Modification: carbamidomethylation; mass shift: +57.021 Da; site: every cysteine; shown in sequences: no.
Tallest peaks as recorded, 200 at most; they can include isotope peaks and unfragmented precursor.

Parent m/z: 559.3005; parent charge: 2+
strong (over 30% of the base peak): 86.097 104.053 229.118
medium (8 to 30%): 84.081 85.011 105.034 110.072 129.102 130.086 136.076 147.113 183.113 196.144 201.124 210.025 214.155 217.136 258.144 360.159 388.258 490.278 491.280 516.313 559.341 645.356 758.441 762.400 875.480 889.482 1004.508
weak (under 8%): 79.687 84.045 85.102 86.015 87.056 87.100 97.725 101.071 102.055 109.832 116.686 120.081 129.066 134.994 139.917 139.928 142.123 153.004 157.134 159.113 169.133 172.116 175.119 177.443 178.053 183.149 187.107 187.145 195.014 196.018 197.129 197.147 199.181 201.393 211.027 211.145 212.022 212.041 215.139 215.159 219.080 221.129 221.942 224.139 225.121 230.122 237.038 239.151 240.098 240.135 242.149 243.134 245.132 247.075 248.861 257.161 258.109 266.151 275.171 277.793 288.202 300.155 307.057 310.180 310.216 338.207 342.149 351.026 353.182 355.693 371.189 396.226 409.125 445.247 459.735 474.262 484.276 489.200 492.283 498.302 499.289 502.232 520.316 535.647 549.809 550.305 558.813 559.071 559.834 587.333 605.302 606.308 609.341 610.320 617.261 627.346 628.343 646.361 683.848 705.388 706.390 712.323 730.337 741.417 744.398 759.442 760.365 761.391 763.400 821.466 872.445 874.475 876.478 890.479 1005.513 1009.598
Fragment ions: 147.113: y1+ | 275.171: y2+ | 388.258: y3+ | 516.313: y4+ | 645.356: y5+ | 758.441: y6+ | 889.482: y7+ | 445.247: y7++ | 1004.508: y8+ | 229.118: b2+ | 360.159: b3+ | 730.337: b6+ | 129.102: y1-H2O+ | 130.086: y1-NH3+ | 257.161: y2-H2O+ | 258.144: y2-NH3+ | 498.302: y4-H2O+ | 499.289: y4-NH3+ | 627.346: y5-H2O+ | 741.417: y6-NH3+ | 342.149: b3-H2O+ | 201.124: a2+ | 214.155: internal QL-CO | 215.139: internal LE-CO | 217.136: internal ML-CO | 219.080: internal DM-CO | 225.121: internal LE-H2O | 240.098: internal EQ-H2O | 242.149: internal QL | 243.134: internal LE | 245.132: internal ML | 247.075: internal DM | 258.109: internal EQ | 353.182: internal LEQ-H2O | 371.189: internal LEQ | 484.276: internal LEQL | 489.200: internal DMLE | 502.232: internal MLEQ | 84.045: immonium E-H2O | 84.081: immonium K-NH3 | 86.097: immonium L/I | 101.071: immonium Q | 102.055: immonium E | 104.053: immonium M | 87.100: immonium L/I M+1 | 215.159: internal QL-CO M+1 | 230.122: b2+ M+1 | 646.361: y5+ M+1 | 759.442: y6+ M+1 | 890.479: y7+ M+1 | 1005.513: y8+ M+1
Potential peptides:
* LDMLEQLQK (99%)
Precursor error: +1.4 ppm
Share of listed intensity explained: 61%
Cleavages seen: 8 of 8
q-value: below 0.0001
Observed mass: 1116.586 Da
Order not shown by the fragments: none

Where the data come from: Derived from Staphylococcus aureus. Conditions of this sample: material: cytoplasmic proteins; method: label-free nanoLC-MS/MS. enzyme=trypsin.